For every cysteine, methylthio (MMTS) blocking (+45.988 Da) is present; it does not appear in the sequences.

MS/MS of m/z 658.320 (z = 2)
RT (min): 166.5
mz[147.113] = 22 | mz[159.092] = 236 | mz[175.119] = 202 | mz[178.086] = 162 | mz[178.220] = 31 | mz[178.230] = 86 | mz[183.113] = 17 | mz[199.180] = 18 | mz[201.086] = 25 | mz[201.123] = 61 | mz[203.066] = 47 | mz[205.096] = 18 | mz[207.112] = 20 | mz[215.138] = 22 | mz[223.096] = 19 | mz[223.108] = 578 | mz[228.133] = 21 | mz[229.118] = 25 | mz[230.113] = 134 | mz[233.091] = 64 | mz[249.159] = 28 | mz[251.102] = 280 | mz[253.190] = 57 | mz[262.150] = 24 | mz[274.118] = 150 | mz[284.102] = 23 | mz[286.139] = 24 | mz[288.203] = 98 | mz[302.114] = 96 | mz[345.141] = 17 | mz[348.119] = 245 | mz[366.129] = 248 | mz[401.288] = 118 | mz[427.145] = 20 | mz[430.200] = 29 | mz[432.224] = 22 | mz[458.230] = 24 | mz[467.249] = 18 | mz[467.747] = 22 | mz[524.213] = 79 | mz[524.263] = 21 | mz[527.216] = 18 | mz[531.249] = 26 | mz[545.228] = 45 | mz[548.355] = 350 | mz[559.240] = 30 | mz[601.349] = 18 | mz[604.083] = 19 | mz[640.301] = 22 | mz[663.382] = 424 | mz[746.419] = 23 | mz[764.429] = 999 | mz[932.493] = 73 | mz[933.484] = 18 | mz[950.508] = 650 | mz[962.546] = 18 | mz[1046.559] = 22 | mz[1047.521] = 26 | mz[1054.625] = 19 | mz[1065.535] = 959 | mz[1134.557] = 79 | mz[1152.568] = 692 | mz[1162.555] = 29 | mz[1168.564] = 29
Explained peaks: W immonium (159.092) | y1+ (175.119) | internal SD (203.066) | a2+ (223.108) | b2-H2O+ (233.091) | b2+ (251.102) | internal DW-CO (274.118) | y2+ (288.203) | internal DW (302.114) | b3-H2O+ (348.119) | b3+ (366.129) | y3+ (401.288) | y7-NH3++ (467.249) | y7-NH3++ isotope (467.747) | y8-H2O++ (524.263) | y4+ (548.355) | y5+ (663.382) | y6-H2O+ (746.419) | y6+ (764.429) | y7-H2O+ (932.493) | y7-NH3+ (933.484) | y7+ (950.508) | y8-H2O+ (1047.521) | y8+ (1065.535) | y9-H2O+ (1134.557) | y9+ (1152.568)
Putative IDs: {"YSDWTDFLIR": 0.99}
Molecular formula: C62H86N14O18 | Bond coverage: 9 of 9

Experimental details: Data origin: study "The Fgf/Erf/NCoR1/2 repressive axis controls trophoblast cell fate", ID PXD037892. The sample was prepared from Mus musculus. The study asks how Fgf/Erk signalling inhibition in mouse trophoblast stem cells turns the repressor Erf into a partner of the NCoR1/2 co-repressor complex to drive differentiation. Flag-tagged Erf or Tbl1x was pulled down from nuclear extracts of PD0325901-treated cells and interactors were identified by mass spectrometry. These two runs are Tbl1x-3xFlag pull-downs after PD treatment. The sample: strain: TSGFP trophoblast stem cell line; material: trophoblast stem cells; genotype: Tbl1x-3xFlag overexpression; treatment: PD0325901; dose: 3 µM; extract: anti-FLAG co-immunoprecipitation of nuclear extract, on-bead digest; method: Orbitrap Fusion Lumos. Proteins were digested with trypsin. The spectra were recorded with HCD fragmentation.